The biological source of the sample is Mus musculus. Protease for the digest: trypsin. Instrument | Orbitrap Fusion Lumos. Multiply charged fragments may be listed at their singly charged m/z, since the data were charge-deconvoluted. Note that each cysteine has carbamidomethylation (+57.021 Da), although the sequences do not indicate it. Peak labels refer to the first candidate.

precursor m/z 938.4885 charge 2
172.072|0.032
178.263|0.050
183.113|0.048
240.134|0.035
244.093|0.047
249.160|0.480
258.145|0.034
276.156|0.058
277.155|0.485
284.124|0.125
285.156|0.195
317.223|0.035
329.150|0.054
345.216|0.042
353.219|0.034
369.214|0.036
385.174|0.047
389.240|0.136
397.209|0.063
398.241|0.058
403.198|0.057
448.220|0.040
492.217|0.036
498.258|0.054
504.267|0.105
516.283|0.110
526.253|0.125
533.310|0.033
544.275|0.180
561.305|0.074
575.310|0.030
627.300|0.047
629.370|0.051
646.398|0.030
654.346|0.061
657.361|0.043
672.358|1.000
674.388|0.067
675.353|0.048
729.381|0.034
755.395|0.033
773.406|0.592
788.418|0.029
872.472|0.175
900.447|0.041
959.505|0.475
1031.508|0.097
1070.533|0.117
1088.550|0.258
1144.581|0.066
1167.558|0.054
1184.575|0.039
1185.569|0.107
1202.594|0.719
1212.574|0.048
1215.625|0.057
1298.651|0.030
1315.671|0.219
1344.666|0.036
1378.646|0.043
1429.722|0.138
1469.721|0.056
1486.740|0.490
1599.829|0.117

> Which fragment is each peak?
m/z 276.156: y2+
m/z 389.240: y3+
m/z 504.267: y4+
m/z 575.310: y5+
m/z 672.358: y6+
m/z 773.406: y7+
m/z 872.472: y8+
m/z 959.505: y9+
m/z 1088.550: y10+
m/z 1202.594: y11+
m/z 1315.671: y12+
m/z 1429.722: y13+
m/z 1486.740: y14+
m/z 1599.829: y15+
m/z 277.155: b2+
m/z 561.305: b5+
m/z 674.388: b6+
m/z 258.145: y2-H2O+
m/z 654.346: y6-H2O+
m/z 755.395: y7-H2O+
m/z 1070.533: y10-H2O+
m/z 1184.575: y11-H2O+
m/z 1185.569: y11-NH3+
m/z 1298.651: y12-NH3+
m/z 544.275: b5-NH3+
m/z 657.361: b6-NH3+
m/z 900.447: b8-NH3+
m/z 1469.721: b14-H2O+
m/z 249.160: a2+
m/z 533.310: a5+
m/z 646.398: a6+
m/z 172.072: internal-GN
m/z 244.093: internal-NE
m/z 284.124: internal-PAD
m/z 285.156: internal-IGN
m/z 369.214: internal-VTPA
m/z 385.174: internal-TPAD
m/z 397.209: internal-PADL
m/z 398.241: internal-IGNL
m/z 448.220: internal-YIGN
m/z 526.253: internal-PADLE

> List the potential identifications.
LYIGNLNESVTPADLEK
Assignment confidence: 0.99

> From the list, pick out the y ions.
y2, y3, y4, y5, y6, y7, y8, y9, y10, y11, y12, y13, y14 and y15.

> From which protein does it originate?
Insulin-like growth factor 2 mRNA-binding protein 1 (Igf2bp1, O88477), residues 4 to 20.

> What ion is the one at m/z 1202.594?
Ion: y11+. m/z: 1202.594. Corresponds to the last 11 residues (NESVTPADLEK), charge 1+.